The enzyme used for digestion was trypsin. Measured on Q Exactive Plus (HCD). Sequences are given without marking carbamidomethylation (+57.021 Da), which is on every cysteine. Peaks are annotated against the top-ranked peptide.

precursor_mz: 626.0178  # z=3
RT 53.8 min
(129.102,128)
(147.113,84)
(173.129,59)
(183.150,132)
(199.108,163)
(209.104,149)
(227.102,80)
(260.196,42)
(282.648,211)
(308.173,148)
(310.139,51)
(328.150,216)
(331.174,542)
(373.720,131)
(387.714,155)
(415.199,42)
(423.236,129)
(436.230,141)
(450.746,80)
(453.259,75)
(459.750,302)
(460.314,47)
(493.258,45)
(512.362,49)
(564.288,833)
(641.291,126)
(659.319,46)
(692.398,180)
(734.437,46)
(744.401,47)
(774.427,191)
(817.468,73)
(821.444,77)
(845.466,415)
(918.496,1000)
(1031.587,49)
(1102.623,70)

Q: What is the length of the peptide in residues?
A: 17 residues in total.

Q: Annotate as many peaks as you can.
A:
m/z 918.50: y8
m/z 564.29: b5
m/z 331.17: b6++
m/z 845.47: b8
m/z 459.75: y8++
m/z 328.15: internal PET
m/z 282.65: b5++
m/z 774.43: b7
m/z 692.40: y6
m/z 199.11: internal PE-CO
m/z 387.71: b7++
m/z 209.10: b2
m/z 308.17: b3
m/z 436.23: b4
m/z 423.24: b8++
m/z 129.10: y1-H2O
m/z 147.11: y1
m/z 227.10: internal PE
m/z 450.75: y8-H2O++
m/z 821.44: y7
m/z 817.47: a8
m/z 1102.62: y10
m/z 310.14: internal PET-H2O
m/z 1031.59: y9
m/z 460.31: y4
m/z 260.20: y2

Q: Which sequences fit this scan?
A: AHVQQPLAIPETMSLLK (confidence 0.99)

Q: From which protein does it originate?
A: Magnesium and cobalt efflux protein corC-like protein (CCNA_00369, A0A0H3C5Q3), residues 283 to 299.

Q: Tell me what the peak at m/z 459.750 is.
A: mz=459.750; ion=y8++; description=the last 8 residues (PETMSLLK), charge 2+

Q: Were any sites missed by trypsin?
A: Zero.

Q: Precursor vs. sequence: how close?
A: We calculate m/z 626.0169, so the error is +1.5 ppm.